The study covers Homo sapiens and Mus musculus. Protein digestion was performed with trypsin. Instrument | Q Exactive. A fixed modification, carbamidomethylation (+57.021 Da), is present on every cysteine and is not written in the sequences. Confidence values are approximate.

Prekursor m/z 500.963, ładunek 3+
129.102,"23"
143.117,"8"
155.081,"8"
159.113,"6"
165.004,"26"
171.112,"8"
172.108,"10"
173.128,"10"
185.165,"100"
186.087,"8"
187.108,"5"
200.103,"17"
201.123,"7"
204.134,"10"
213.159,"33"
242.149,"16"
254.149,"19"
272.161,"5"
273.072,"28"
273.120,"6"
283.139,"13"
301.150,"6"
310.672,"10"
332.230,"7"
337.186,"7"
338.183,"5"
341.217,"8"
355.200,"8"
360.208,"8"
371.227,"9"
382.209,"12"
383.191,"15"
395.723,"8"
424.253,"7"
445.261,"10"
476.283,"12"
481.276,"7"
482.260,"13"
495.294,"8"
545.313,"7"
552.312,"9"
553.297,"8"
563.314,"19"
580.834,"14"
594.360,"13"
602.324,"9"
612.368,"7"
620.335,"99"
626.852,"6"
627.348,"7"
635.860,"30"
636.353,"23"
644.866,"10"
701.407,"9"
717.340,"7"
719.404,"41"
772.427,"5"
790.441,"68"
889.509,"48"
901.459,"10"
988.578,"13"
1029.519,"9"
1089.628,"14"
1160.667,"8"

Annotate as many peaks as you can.
204.134 → y2 +GK
332.230 → y3 +K
476.283 → y5 +GS
563.314 → y6 +S
620.335 → y7 +G
310.672 → y7++
719.404 → y8 +V
360.208 → y8++
790.441 → y9 +A
395.723 → y9++
889.509 → y10 +V
445.261 → y10++
988.578 → y11 +V
1089.628 → y12 +T
545.313 → y12++
1160.667 → y13 +A
580.834 → y13++
644.866 → y14++ +Q
701.407 → y15++ +L
213.159 → b2 +VL
341.217 → b3 +Q
612.368 → b6 +ATV
129.102 → y1-H2O
187.108 → y2-NH3
602.324 → y7-H2O
772.427 → y9-H2O
635.860 → y14-H2O++
636.353 → y14-NH3++
594.360 → b6-H2O
185.165 → a2
143.117 → internal VA-CO
171.112 → internal VA
172.108 → internal QA-CO
173.128 → internal TV-CO
200.103 → internal QA
201.123 → internal TV
242.149 → internal LQ
254.149 → internal ATV-H2O
272.161 → internal ATV
283.139 → internal QAT-H2O
301.150 → internal QAT
371.227 → internal ATVV

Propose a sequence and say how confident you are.
VLQATVVAVGSGSKGK (99%)